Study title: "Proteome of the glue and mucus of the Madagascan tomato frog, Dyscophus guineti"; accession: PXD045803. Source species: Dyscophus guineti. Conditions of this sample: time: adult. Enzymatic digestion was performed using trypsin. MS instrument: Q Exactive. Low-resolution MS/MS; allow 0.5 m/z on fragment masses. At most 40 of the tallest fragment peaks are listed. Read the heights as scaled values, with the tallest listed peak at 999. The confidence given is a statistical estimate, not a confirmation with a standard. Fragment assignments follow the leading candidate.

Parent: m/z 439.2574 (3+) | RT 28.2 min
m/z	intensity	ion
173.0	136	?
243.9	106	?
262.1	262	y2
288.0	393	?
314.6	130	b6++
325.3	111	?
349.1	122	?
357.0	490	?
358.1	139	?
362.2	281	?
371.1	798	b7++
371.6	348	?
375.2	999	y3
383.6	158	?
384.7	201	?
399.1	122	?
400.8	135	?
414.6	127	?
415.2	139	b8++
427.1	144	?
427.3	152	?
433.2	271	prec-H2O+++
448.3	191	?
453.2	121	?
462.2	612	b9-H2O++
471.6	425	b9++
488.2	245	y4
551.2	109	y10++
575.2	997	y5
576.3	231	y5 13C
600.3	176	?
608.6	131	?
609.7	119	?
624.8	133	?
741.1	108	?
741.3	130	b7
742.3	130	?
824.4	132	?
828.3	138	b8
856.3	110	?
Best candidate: VDKTSPLSLISR
Estimated probability: 50%
Could also be: VDKTSPLSIISR 50%
The sequence fits with Ile and with Leu.
Measured neutral mass: 1314.750 Da